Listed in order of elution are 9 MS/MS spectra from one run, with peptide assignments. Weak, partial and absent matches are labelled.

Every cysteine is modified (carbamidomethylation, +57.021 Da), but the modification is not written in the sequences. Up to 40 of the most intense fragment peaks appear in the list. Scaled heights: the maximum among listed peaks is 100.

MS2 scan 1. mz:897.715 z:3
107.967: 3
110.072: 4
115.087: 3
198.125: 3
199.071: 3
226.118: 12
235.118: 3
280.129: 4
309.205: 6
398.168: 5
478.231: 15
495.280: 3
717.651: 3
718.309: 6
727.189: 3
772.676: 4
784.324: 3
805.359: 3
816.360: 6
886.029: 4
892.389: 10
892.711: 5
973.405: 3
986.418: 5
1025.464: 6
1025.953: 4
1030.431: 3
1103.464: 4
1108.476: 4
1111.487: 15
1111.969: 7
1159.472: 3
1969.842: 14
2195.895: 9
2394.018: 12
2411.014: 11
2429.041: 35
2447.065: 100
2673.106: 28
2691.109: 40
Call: EDPQGDAAQKTDTSHHDQDHPTFN
Probability: 90%
Elemental formula: C110H159N35O45
Monoisotopic mass: 2690.1229 Da
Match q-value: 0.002
Protein match: Alpha-1-antitrypsin (SERPINA1, P01009)
Residues the ladder does not order: E1-D2, P3-Q4, G5-D6, Q9-D12, T13-H16, D17-H20, P21-T22, F23-N24
Ion assignments: 110.072 [immonium H]; 198.125 [PQ-28 internal]; 226.118 [PQ internal]; 235.118 [HP internal]; 280.129 [y2]; 398.168 [DPQG internal]; 478.231 [y4]; 718.309 [y12^2+]; 784.324 [b8]; 816.360 [y22^3+]; 973.405 [y8]; 1025.464 [y18^2+]; 1030.431 [b19-17^2+]; 1111.487 [y20^2+]; 2195.895 [b20-18]; 2394.018 [b22-18]; 2429.041 [y22-18]; 2447.065 [y22]

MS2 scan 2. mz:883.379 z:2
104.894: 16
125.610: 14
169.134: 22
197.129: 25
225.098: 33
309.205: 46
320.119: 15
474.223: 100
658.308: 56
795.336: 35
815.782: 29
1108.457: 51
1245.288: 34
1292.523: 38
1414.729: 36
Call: SHSPSSPDPDTPSPVGDS
Probability: 60%
Ion assignments: 169.134 [PV-28 internal]; 197.129 [PV internal]; 225.098 [b2]; 474.223 [y5]; 658.308 [y7]; 795.336 [b8]; 1108.457 [b11]; 1292.523 [b13]

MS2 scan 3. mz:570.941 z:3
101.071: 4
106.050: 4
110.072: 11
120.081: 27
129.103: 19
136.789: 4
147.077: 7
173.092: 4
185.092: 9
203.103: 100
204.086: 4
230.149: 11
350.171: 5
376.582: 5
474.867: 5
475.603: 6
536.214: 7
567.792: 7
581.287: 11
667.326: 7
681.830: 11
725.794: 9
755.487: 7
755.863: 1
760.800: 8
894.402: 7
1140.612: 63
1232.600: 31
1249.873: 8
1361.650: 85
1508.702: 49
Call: TKESSSHHPGIAEFPS
Probability: 90%
Elemental formula: C74H111N21O26
Monoisotopic mass: 1709.8009 Da
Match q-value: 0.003
Protein match: Fibrinogen alpha chain (FGA, P02671)
Residues the ladder does not order: T1-K2, E3-H8, P9-I11
Ion assignments: 106.050 [y1]; 110.072 [immonium H]; 120.081 [immonium F]; 185.092 [y2-18]; 203.103 [y2]; 230.149 [b2]; 350.171 [y3]; 581.287 [b11^2+]; 894.402 [b8]; 1232.600 [b12]; 1361.650 [b13]; 1508.702 [b14]

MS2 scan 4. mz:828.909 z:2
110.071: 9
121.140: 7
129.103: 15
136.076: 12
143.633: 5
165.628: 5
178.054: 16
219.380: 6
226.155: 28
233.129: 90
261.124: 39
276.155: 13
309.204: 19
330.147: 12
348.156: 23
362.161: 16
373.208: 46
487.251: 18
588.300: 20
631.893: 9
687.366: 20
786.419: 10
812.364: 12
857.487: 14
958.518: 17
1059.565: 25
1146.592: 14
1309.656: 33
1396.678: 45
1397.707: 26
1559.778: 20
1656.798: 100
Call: PYSYSTTAVVTNPKE
Probability: 99%
Elemental formula: C74H113N17O26
Monoisotopic mass: 1655.8043 Da
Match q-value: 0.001
Protein match: Transthyretin (TTR, P02766)
Residues the ladder does not order: A8-V9, K14-E15
Ion assignments: 136.076 [immonium Y]; 226.155 [PK internal]; 233.129 [a2]; 261.124 [b2]; 276.155 [y2]; 330.147 [b3-18]; 348.156 [b3]; 373.208 [y3]; 487.251 [y4]; 588.300 [y5]; 687.366 [y6]; 857.487 [y8]; 958.518 [y9]; 1059.565 [y10]; 1146.592 [y11]; 1309.656 [y12]; 1396.678 [y13]; 1559.778 [y14]

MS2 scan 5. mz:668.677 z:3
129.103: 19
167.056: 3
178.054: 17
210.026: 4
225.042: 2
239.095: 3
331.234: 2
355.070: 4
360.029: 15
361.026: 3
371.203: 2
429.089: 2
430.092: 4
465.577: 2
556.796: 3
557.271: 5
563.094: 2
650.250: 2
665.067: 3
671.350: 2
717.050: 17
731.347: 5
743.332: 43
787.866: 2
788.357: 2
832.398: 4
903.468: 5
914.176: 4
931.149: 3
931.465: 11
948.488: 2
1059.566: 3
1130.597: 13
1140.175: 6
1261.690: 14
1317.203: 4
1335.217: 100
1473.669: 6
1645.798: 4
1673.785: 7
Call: RVDADADPRQYADTVKAL
Probability: 90%
Elemental formula: C85H138N26O30
Monoisotopic mass: 2003.0072 Da
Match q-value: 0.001
Protein match: Monocyte differentiation antigen CD14 (CD14, P08571)
Residues the ladder does not order: R1-D3, A4-D5, A6-D7, P8-D13, K16-L18
Ion assignments: 331.234 [y3]; 371.203 [b3]; 557.271 [b5]; 731.347 [PRQYAD internal]; 743.332 [b7]; 787.866 [b14^2+]; 1261.690 [y11]; 1473.669 [b13]; 1645.798 [a15]; 1673.785 [b15]

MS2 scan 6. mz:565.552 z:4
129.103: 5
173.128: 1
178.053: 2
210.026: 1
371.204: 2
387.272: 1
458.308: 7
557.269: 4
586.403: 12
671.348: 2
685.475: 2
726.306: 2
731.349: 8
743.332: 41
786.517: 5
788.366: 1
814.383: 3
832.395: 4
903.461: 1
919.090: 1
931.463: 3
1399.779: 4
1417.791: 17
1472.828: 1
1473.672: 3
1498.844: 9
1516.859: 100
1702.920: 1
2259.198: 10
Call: RVDADADPRQYADTVKALRV
Probability: 90%
Elemental formula: C96H159N31O32
Monoisotopic mass: 2258.1767 Da
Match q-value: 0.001
Protein match: Monocyte differentiation antigen CD14 (CD14, P08571)
Residues the ladder does not order: R1-D3, A4-D5, A6-D7, P8-D13, L18-V20
Ion assignments: 371.204 [b3]; 387.272 [y3]; 458.308 [y4]; 557.269 [b5]; 586.403 [y5]; 685.475 [y6]; 726.306 [b7-17]; 731.349 [PRQYAD internal]; 743.332 [b7]; 786.517 [y7]; 1473.672 [b13]; 1498.844 [y13-18]; 1516.859 [y13]; 1702.920 [y15]; 2259.198 [p]

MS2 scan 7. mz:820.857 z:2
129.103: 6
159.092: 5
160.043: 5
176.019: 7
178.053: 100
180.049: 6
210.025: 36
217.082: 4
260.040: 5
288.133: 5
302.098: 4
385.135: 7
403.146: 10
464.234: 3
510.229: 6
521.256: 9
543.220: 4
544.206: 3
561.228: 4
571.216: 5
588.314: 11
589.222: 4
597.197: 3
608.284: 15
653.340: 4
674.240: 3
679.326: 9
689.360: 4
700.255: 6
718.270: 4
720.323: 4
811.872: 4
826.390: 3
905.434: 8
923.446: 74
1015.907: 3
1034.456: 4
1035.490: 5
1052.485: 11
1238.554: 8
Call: ADDTWEPFASGKTSE
Probability: 99%
Elemental formula: C71H101N17O28
Monoisotopic mass: 1639.7002 Da
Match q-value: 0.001
Protein match: Transthyretin (TTR, P02766)
Residues the ladder does not order: A1-D3, K12-E15
Ion assignments: 159.092 [immonium W]; 217.082 [y2-18]; 288.133 [TW internal]; 302.098 [b3]; 385.135 [b4-18]; 403.146 [b4]; 464.234 [y4]; 521.256 [y5]; 561.228 [a5]; 571.216 [b5-18]; 588.314 [PFASGK internal]; 589.222 [b5]; 608.284 [y6]; 679.326 [y7]; 700.255 [b6-18]; 718.270 [b6]; 826.390 [y8]; 905.434 [y9-18]; 923.446 [y9]; 1052.485 [y10]; 1238.554 [y11]

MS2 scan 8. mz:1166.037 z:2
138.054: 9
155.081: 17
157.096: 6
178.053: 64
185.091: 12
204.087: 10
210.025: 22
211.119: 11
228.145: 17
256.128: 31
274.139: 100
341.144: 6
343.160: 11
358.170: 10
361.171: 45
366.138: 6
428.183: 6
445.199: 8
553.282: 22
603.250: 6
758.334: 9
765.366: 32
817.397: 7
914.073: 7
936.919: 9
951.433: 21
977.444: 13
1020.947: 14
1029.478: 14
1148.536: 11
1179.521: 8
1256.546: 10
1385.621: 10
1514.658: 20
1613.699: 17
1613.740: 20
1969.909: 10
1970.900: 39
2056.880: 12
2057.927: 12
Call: ARPNNPDWGTFEEVSGNVSPGT
Probability: 90%
Elemental formula: C100H147N29O36
Monoisotopic mass: 2330.0564 Da
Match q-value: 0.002
Protein match: Fibrinogen alpha chain (FGA, P02671)
Residues the ladder does not order: A1-R2, P3-N5, P6-D7, G9-E12, S15-V18, P20-T22
Ion assignments: 155.081 [PG internal]; 157.096 [SP-28 internal]; 185.091 [SP internal]; 211.119 [b2-17]; 228.145 [b2]; 256.128 [y3-18]; 274.139 [y3]; 343.160 [y4-18]; 358.170 [VSGN internal]; 361.171 [y4]; 553.282 [b5]; 765.366 [b7]; 817.397 [y9]; 951.433 [b8]; 977.444 [b18-17^2+]; 1020.947 [b19-17^2+]; 1029.478 [b19^2+]; 1385.621 [b12]; 1514.658 [b13]; 1613.740 [b14]; 1970.900 [b18]; 2057.927 [b19]

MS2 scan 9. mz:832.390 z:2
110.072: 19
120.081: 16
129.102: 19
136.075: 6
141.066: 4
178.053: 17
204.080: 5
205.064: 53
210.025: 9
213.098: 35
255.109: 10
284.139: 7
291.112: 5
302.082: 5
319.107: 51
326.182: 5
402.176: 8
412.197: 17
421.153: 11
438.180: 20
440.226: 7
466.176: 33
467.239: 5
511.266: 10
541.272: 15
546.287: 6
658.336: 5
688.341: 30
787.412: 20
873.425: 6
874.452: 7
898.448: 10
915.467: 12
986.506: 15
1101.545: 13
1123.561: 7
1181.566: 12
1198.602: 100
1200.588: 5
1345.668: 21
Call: M(+15.99)GNFPWQVFTNIHG
Probability: 99%
Elemental formula: C77H106N20O20S
Monoisotopic mass: 1662.7613 Da
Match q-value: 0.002
Protein match: Complement C1r subcomponent (C1R, P00736)
Residues the ladder does not order: M1-G2, H13-G14
Ion assignments: 110.072 [immonium H]; 120.081 [immonium F]; 141.066 [b2-64]; 205.064 [b2]; 213.098 [y2]; 255.109 [b3-64]; 284.139 [PW internal]; 291.112 [a3]; 302.082 [b3-17]; 319.107 [b3]; 326.182 [y3]; 402.176 [b4-64]; 412.197 [PWQ internal]; 438.180 [a4]; 440.226 [y4]; 466.176 [b4]; 511.266 [PWQV internal]; 541.272 [y5]; 658.336 [PWQVF internal]; 688.341 [y6]; 787.412 [y7]; 898.448 [y8-17]; 915.467 [y8]; 1101.545 [y9]; 1181.566 [y10-17]; 1198.602 [y10]; 1345.668 [y11]

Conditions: Sample source (organism): Homo sapiens. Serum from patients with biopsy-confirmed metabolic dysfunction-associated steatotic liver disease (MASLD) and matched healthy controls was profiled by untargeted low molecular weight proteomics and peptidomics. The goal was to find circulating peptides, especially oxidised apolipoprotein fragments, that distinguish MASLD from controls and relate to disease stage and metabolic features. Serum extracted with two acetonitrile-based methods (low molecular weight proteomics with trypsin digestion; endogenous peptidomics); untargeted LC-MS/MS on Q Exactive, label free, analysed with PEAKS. Experimental condition: material: serum. No enzymatic digestion preceded the measurement of these peptides. MS/MS acquired on Q Exactive.